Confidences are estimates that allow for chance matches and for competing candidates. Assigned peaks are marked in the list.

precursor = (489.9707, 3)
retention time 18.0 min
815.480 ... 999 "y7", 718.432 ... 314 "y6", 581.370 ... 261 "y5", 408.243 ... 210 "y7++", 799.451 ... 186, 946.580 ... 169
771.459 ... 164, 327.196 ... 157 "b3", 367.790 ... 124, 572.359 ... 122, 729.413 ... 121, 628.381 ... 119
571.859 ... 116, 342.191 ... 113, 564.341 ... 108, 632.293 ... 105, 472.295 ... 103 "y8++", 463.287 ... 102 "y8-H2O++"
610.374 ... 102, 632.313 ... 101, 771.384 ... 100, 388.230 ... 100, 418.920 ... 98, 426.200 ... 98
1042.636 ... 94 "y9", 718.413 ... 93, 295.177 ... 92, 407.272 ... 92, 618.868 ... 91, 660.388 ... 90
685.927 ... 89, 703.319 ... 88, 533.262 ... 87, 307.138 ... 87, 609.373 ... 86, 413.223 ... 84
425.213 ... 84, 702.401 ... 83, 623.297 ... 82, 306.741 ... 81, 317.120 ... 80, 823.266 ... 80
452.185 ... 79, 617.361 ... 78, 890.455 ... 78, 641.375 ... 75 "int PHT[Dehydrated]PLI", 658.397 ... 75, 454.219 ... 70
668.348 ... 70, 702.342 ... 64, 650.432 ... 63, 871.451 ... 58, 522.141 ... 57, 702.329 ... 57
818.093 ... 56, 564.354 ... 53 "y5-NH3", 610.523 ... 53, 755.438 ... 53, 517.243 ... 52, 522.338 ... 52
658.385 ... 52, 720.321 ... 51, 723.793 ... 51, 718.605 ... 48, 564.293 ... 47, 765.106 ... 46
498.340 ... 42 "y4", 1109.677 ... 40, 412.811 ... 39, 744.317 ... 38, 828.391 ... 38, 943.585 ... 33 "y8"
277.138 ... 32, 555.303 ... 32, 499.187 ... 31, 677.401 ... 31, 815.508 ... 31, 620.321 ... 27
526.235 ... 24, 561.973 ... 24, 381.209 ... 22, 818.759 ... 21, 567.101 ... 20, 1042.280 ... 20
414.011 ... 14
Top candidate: VVQVVKPHT[Dehydrated]PLIR
Conf.: probable
Mods: dehydration on T9; Chemical formula: C69H118N20O15; Mass error: -12.4 ppm; Bond coverage: 7 of 12

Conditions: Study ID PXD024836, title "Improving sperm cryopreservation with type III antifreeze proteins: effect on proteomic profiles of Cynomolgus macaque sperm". Proteolytic enzyme: trypsin. Spectra from timsTOF Pro.